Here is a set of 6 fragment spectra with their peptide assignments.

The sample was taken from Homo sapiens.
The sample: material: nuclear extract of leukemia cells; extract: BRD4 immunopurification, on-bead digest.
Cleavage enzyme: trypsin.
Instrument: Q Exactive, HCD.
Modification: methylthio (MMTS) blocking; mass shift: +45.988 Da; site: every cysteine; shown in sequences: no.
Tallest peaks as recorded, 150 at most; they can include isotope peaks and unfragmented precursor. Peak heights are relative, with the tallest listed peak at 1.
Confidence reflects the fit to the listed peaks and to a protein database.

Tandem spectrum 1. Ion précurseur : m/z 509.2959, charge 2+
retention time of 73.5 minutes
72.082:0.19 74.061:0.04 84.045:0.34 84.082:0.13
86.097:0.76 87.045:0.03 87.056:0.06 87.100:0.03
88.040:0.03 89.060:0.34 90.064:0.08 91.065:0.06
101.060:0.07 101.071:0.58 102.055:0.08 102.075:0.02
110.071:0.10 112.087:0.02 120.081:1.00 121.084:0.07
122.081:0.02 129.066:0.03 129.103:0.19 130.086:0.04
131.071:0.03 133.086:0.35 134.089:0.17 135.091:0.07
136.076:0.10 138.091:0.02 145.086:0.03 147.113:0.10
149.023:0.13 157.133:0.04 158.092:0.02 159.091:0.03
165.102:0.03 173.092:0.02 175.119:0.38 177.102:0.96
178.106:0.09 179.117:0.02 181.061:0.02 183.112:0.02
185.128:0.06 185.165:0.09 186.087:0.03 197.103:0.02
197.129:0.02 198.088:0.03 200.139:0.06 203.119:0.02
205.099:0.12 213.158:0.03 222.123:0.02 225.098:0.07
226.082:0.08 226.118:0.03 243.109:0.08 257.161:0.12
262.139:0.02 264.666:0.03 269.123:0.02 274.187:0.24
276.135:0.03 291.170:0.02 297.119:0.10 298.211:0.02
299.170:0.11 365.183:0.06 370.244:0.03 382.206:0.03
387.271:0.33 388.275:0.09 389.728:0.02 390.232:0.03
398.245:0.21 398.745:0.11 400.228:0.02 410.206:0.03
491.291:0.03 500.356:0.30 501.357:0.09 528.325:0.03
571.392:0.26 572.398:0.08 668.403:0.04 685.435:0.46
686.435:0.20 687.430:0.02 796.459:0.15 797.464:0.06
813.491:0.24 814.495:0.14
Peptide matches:
  GFQNALIVR (confidence 99%)
Annotation: 72.082 V immonium, 84.045 Q-NH3 immonium, 86.097 L/I immonium, 87.056 N immonium, 87.100 L/I immonium isotope, 101.071 Q immonium, 102.075 Q immonium isotope, 112.087 R-NH3 immonium, 120.081 F immonium, 121.084 F immonium isotope, 157.133 AL-CO internal, 158.092 y1-NH3, 175.119 y1, 177.102 a2, 178.106 a2 isotope, 185.128 AL internal, 185.165 IV-CO internal, 186.087 NA internal, 205.099 b2, 213.158 IV internal, 243.109 QN internal, 257.161 y2-NH3, 274.187 y2, 276.135 FQ internal, 298.211 ALI internal, 299.170 NAL internal, 370.244 y3-NH3, 387.271 y3, 388.275 y3 isotope, 500.356 y4, 501.357 y4 isotope, 571.392 y5, 572.398 y5 isotope, 668.403 y6-NH3, 685.435 y6, 686.435 y6 isotope, 796.459 y7-NH3, 797.464 y7-NH3 isotope, 813.491 y7, 814.495 y7 isotope

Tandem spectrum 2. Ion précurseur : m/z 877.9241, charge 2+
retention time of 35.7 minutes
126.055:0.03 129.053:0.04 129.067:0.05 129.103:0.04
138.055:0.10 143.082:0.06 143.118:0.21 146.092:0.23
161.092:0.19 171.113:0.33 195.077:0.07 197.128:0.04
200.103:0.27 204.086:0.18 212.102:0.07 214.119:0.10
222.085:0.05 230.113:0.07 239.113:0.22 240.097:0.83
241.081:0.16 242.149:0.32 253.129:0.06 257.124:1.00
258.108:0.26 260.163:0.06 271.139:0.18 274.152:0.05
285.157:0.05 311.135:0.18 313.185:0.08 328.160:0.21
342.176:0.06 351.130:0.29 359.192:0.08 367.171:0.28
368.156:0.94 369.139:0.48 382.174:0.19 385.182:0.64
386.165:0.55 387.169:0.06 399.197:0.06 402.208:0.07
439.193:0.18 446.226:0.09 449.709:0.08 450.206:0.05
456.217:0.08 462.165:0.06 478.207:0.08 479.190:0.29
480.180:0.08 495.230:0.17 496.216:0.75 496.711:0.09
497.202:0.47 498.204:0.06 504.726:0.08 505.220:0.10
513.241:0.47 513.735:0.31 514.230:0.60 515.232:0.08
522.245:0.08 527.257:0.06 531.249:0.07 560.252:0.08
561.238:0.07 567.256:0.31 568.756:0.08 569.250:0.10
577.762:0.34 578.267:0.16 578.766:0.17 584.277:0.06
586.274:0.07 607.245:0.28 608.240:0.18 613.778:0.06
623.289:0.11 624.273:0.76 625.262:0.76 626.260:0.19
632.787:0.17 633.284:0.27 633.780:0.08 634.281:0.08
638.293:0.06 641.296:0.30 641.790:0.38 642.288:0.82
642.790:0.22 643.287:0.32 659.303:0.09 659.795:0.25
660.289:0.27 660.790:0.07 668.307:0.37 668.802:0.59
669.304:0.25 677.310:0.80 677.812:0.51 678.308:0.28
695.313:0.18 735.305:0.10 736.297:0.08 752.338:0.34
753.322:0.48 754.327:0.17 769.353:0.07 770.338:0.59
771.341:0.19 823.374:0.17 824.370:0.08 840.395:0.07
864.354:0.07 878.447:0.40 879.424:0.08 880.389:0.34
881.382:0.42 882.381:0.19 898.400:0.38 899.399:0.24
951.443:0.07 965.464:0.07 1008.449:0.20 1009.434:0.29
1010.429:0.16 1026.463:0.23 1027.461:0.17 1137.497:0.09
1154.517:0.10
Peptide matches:
  QEQQQQQQQQAAAVAA (confidence 99%)
Annotation: 143.082 y2-H2O, 143.118 AV-CO internal, 161.092 y2, 171.113 AV internal, 200.103 QA internal, 214.119 AAA internal, 230.113 a2, 240.097 b2-H2O, 241.081 b2-NH3, 242.149 y3-H2O, 257.124 QQ internal, 258.108 b2, 260.163 y3, 271.139 QAA internal, 313.185 y4-H2O, 328.160 QQA internal, 342.176 QAAA internal, 368.156 b3-H2O, 369.139 b3-NH3, 385.182 QQQ internal, 386.165 b3, 387.169 b3 isotope, 399.197 QQAA internal, 456.217 QQQA internal, 496.216 b4-H2O, 497.202 b4-NH3, 498.204 b4-NH3 isotope, 513.241 QQQQ internal, 514.230 b4, 515.232 b4 isotope, 624.273 b5-H2O, 625.262 b5-NH3, 626.260 b5-NH3 isotope, 642.288 b5, 643.287 b5 isotope, 752.338 b6-H2O, 753.322 b6-NH3, 754.327 b6-NH3 isotope, 770.338 b6, 771.341 b6 isotope, 880.389 b7-H2O, 881.382 b7-NH3, 882.381 b7-NH3 isotope, 898.400 b7, 899.399 b7 isotope, 1008.449 b8-H2O, 1009.434 b8-NH3, 1010.429 b8-NH3 isotope, 1026.463 b8, 1027.461 b8 isotope, 1137.497 b9-NH3, 1154.517 b9

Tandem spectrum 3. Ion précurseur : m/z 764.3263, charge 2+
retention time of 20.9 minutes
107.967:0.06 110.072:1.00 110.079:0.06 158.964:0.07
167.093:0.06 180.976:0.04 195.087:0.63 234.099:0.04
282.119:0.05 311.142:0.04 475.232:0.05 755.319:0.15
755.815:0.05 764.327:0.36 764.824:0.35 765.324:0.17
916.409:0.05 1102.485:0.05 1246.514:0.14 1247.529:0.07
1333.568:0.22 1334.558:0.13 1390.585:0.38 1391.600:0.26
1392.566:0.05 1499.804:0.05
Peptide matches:
  HGSGSGQ[+0.9840]SSSYGPYR (confidence 85%)
Annotation: 110.072 H immonium, 167.093 a2, 195.087 b2, 282.119 b3, 475.232 y4-NH3, 755.319 precursor-H2O++, 755.815 precursor-H2O++ isotope, 764.327 precursor++, 764.824 precursor++ isotope, 765.324 precursor++ 2nd isotope, 916.409 y8, 1102.485 y10, 1246.514 y12, 1333.568 y13, 1390.585 y14, 1391.600 y14 isotope

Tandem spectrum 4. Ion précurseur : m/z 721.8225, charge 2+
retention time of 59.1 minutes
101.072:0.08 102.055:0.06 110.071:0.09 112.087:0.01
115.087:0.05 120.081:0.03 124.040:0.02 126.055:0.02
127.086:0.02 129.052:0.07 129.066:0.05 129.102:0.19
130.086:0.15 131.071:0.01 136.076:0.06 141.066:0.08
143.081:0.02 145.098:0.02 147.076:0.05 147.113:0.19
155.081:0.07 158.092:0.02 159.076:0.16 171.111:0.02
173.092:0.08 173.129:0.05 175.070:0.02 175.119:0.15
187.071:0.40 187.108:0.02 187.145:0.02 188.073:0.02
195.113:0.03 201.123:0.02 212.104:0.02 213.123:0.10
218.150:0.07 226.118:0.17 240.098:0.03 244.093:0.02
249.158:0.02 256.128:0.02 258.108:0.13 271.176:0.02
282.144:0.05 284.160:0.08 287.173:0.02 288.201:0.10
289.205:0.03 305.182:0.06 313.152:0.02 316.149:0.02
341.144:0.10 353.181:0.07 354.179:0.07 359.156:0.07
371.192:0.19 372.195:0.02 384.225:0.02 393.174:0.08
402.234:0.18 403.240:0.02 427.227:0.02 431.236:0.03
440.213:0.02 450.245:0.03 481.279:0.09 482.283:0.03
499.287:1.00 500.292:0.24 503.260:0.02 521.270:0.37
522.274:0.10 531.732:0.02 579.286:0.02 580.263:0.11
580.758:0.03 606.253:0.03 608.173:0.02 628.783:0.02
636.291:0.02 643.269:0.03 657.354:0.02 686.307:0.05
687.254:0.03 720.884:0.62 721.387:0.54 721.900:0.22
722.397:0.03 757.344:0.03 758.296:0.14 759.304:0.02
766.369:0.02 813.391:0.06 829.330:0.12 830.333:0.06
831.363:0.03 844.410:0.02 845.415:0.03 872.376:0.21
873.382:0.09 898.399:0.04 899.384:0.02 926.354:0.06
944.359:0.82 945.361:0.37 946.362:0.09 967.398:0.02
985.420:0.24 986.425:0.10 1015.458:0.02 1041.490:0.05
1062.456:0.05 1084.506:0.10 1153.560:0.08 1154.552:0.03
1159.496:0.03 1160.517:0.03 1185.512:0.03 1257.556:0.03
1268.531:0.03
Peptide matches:
  GEATVSFDDPPSAK and a sodium ion in place of a proton (+21.982 Da), position not fixed by the fragments (confidence 90%)
Annotation: 102.055 E immonium, 120.081 F immonium, 129.102 y1-H2O, 130.086 y1-NH3, 145.098 AT-CO internal, 147.113 y1, 155.081 AT-H2O internal, 159.076 a2, 173.092 AT internal, 187.071 b2, 187.108 VS internal, 188.073 b2 isotope, 195.113 PP internal, 201.123 y2-NH3, 218.150 y2, 240.098 b3-H2O, 256.128 PSA internal, 258.108 b3, 282.144 PPS internal, 287.173 y3-H2O, 305.182 y3, 341.144 b4-H2O, 353.181 PPSA internal, 359.156 b4, 384.225 y4-H2O, 402.234 y4, 403.240 y4 isotope, 440.213 b5-H2O, 481.279 y5-H2O, 482.283 y5-H2O isotope, 499.287 y5, 500.292 y5 isotope, 636.291 y6, 898.399 y8, 926.354 b9-H2O, 944.359 b9, 945.361 b9 isotope, 946.362 b9 2nd isotope, 985.420 y9, 986.425 y9 isotope

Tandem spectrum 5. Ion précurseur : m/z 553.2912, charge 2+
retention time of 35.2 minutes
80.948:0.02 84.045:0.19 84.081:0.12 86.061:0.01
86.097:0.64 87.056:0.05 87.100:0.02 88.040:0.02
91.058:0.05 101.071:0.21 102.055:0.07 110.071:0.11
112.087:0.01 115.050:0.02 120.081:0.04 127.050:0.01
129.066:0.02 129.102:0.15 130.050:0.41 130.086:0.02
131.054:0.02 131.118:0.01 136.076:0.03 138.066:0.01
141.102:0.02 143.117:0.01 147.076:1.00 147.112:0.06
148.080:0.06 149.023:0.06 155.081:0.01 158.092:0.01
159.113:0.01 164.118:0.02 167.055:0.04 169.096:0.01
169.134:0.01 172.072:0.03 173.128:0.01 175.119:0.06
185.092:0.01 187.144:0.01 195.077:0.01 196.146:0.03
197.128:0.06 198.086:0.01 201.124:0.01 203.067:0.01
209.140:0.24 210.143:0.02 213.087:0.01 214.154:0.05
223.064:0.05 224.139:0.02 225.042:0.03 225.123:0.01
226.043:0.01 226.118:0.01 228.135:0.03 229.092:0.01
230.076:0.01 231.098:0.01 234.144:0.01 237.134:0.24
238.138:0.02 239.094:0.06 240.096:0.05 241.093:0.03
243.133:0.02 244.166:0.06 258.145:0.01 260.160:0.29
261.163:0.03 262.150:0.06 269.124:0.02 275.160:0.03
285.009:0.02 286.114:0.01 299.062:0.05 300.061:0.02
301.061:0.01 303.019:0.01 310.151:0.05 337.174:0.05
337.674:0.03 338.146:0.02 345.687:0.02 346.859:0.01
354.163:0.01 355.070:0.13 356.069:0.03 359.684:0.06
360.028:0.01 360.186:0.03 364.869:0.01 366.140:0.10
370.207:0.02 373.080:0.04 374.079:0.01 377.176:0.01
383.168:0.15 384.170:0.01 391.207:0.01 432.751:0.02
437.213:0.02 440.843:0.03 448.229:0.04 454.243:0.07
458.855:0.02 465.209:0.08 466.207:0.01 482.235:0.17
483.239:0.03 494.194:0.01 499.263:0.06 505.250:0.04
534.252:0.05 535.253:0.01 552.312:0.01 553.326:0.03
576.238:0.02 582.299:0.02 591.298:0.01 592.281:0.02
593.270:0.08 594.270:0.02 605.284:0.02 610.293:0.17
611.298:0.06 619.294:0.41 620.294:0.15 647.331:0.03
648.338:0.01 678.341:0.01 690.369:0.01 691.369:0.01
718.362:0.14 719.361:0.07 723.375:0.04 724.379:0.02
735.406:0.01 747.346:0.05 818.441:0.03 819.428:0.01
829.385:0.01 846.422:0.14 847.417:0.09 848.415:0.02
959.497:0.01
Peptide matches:
  HVPGGGNVQIQ (confidence 99%)
Annotation: 84.045 Q-NH3 immonium, 86.097 L/I immonium, 87.056 N immonium, 87.100 L/I immonium isotope, 101.071 Q immonium, 110.071 H immonium, 115.050 GG internal, 129.066 y1-H2O, 130.050 y1-NH3, 131.054 y1-NH3 isotope, 147.076 y1, 148.080 y1 isotope, 155.081 PG internal, 169.134 VP-CO internal, 172.072 GN internal, 197.128 VP internal, 209.140 a2, 210.143 a2 isotope, 228.135 VQ internal, 229.092 GGN internal, 237.134 b2, 238.138 b2 isotope, 243.133 y2-NH3, 260.160 y2, 261.163 y2 isotope, 269.124 PGGG internal, 286.114 GGGN internal, 310.151 b7++, 359.684 b8++, 360.186 b8++ isotope, 370.207 y3-H2O, 383.168 PGGGN internal, 384.170 PGGGN internal isotope, 391.207 b4, 448.229 b5, 482.235 PGGGNV internal, 483.239 PGGGNV internal isotope, 505.250 b6, 591.298 a7, 619.294 b7, 620.294 b7 isotope, 690.369 a8, 718.362 b8, 719.361 b8 isotope, 846.422 b9, 959.497 b10

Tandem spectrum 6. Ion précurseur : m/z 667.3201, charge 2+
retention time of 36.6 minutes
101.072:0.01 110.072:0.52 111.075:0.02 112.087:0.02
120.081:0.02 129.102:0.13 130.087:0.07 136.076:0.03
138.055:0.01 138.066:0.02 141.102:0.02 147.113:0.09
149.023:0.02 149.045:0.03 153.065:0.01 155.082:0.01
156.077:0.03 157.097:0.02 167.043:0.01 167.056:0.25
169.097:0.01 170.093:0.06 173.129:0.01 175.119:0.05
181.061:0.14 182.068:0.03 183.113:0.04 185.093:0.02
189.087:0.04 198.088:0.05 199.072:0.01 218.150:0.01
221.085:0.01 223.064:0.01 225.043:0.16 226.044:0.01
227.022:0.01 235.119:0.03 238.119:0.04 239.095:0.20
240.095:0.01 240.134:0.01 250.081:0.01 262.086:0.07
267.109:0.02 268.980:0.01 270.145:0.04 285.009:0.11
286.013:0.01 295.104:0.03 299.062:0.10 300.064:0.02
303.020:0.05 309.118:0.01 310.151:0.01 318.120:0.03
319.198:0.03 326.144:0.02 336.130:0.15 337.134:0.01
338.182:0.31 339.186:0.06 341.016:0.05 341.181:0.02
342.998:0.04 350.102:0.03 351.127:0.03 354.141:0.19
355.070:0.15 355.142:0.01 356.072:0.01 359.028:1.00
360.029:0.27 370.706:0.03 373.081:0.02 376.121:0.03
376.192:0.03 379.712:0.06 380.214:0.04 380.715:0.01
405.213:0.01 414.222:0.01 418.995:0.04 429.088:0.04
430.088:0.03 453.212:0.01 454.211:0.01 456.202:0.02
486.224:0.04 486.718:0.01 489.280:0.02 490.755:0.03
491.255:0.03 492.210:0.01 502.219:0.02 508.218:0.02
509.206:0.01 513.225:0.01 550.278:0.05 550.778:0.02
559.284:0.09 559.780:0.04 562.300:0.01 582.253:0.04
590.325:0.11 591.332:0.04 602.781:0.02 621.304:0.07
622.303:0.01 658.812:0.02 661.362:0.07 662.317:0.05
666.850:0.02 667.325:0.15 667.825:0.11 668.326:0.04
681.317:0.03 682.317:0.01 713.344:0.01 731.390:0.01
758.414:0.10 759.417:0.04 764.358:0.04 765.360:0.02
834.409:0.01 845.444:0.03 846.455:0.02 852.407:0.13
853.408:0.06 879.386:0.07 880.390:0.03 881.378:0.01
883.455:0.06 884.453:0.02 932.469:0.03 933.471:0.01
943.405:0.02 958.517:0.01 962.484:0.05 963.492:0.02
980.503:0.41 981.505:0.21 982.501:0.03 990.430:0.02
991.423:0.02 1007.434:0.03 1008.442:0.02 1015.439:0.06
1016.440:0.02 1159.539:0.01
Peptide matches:
  SEHPGLSIGDTAK with a sodium ion in place of a proton (+21.982 Da); the site is not settled (confidence 90%)
Annotation: 110.072 H immonium, 111.075 H immonium isotope, 129.102 y1-H2O, 130.087 y1-NH3, 147.113 y1, 189.087 a2, 199.072 b2-H2O, 218.150 y2, 319.198 y3, 326.144 a3, 336.130 b3-H2O, 337.134 b3-H2O isotope, 354.141 b3, 355.142 b3 isotope, 456.202 y4, 490.755 y10++, 491.255 y10++ isotope, 508.218 b5, 513.225 y5, 550.278 y11-H2O++, 550.778 y11-H2O++ isotope, 559.284 y11++, 559.780 y11++ isotope, 621.304 b6, 622.303 b6 isotope, 658.812 precursor-NH3++, 667.325 precursor++, 667.825 precursor++ isotope, 668.326 precursor++ 2nd isotope, 713.344 y7, 883.455 y9, 884.453 y9 isotope, 962.484 y10-H2O, 963.492 y10-H2O isotope, 980.503 y10, 981.505 y10 isotope, 982.501 y10 2nd isotope, 1015.439 b10, 1016.440 b10 isotope